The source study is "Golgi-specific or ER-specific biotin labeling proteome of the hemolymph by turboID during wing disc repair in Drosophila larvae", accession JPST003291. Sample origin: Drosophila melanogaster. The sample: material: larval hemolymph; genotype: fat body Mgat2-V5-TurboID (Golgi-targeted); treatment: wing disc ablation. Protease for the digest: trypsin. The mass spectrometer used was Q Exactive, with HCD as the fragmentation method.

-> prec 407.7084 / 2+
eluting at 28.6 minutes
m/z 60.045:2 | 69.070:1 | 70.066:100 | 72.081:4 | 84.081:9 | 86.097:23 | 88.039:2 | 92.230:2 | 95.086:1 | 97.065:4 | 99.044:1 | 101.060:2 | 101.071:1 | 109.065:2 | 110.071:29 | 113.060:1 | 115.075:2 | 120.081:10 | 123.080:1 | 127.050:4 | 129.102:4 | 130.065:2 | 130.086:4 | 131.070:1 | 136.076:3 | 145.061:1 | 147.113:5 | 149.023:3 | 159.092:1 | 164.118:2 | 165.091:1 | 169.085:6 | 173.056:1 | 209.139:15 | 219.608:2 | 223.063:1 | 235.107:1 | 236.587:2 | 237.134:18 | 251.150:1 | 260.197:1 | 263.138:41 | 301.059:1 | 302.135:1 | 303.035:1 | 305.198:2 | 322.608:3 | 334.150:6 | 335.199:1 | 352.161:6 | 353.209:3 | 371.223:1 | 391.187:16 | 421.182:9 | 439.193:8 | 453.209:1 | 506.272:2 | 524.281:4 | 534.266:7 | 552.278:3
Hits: {"HVDSLPF": 0.75}
Precursor neutral mass: 813.402 Da
Labelled peaks: {"263.138": "y2", "237.134": "b2", "352.161": "b3", "439.193": "b4", "552.278": "b5", "334.150": "b3-H2O", "421.182": "b4-H2O", "534.266": "b5-H2O", "209.139": "a2", "524.281": "a5", "302.135": "VDS internal", "60.045": "Imm-S", "70.066": "Imm-P", "72.081": "Imm-V", "86.097": "Imm-L/I", "88.039": "Imm-D", "110.071": "Imm-H", "120.081": "Imm-F"}